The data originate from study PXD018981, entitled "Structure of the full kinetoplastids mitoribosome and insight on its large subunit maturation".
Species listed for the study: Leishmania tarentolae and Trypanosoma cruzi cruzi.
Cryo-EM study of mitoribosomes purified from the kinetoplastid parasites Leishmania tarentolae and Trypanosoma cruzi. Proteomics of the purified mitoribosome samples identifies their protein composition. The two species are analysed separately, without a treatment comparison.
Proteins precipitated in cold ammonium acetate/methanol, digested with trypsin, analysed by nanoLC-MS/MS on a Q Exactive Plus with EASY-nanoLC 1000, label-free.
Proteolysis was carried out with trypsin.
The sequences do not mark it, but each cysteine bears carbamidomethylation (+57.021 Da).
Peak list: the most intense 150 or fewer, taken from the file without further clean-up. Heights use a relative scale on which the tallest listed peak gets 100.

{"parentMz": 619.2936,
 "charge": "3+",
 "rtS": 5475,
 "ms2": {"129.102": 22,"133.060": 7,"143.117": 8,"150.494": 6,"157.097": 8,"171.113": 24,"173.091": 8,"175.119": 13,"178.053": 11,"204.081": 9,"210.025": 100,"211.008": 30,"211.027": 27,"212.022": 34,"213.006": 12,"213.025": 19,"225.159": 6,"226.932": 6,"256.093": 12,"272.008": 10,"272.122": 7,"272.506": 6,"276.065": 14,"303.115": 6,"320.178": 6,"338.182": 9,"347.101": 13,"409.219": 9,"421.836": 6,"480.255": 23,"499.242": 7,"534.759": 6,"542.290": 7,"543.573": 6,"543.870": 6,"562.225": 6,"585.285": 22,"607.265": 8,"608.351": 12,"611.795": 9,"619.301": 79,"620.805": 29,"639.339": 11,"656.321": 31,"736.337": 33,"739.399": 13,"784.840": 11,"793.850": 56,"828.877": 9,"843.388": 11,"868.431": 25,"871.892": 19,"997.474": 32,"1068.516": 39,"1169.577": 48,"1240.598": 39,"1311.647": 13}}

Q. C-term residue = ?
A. R, that is, arginine.

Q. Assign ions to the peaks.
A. y1 +R (175.119), y2 +Y (338.182), y3 +A (409.219), y4 +A (480.255), y5 +K (608.351), y6 +M (739.399), y7 +E (868.431), y8 +E (997.474), y8++ (499.242), y9 +A (1068.516), y9++ (534.759), y10++ +T (585.285), y11 +A (1240.598), y12 +A (1311.647), y12++ (656.321), y13++ +C (736.337), y14++ +D (793.850), y15++ +V (843.388), y16++ +G (871.892), b2 +LG (171.113), y11-H2O++ (611.795), y14-H2O++ (784.840), a2 (143.117), int. GV-CO (129.102), int. GV (157.097), int. AT (173.091), int. GVD (272.122), int. DC (276.065), int. DCA (347.101)

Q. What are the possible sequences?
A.
* LGVDCAATAEEMKAAYR: 99%

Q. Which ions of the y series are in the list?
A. y1, y2, y3, y4, y5, y6, y7, y8, y9, y10, y11, y12, y13, y14, y15 and y16.

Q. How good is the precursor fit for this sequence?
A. The calculated m/z comes out at 619.2941, for an error of -0.8 ppm.

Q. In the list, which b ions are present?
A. b2.

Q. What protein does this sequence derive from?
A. Putative heat shock protein (C3747_41g239, A0A2V2WYV3, Trypanosoma cruzi), residues 51 to 67 (other genes whose proteins hold it: 2).